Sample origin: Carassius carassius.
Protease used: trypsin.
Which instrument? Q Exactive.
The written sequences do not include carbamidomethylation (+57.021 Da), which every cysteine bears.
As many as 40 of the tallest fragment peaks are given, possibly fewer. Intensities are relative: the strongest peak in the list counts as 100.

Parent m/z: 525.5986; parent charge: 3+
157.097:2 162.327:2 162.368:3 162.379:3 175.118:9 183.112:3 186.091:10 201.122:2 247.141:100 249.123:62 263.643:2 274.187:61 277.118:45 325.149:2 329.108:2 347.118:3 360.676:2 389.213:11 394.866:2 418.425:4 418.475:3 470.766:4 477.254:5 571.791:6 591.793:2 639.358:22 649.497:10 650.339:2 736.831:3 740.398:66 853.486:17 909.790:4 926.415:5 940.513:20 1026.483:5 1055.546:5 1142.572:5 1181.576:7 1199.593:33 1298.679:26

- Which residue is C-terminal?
  The residue is arginine (R).

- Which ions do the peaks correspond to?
  157.097 internal VG
175.118 y(1)
183.112 internal SL-H2O
201.122 internal SL
249.123 a(2)
263.643 y(4)++
274.187 y(2)
277.118 b(2)
347.118 internal GSDS
389.213 y(3)
470.766 y(8)++
571.791 y(10)++
591.793 y(11)-NH3++
639.358 y(5)
740.398 y(6)
853.486 y(7)
940.513 y(8)
1055.546 y(9)
1142.572 y(10)
1181.576 y(11)-H2O
1199.593 y(11)
1298.679 y(12)

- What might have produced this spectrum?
  FEVGSDSLTIHDVR
Confidence: 99%

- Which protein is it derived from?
  Neural cell adhesion molecule L1 (LOC113071160, A0A6P6MW83, Carassius auratus), residues 590 to 603 (other genes whose proteins hold it: 1).

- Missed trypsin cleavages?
  Missed sites: 0.

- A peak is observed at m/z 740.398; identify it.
  The ion at m/z 740.398 is y(6), corresponding to the last 6 residues (TIHDVR), charge 1+.

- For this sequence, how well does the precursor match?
  Calculation gives m/z 525.5985, hence an error of +0.2 ppm.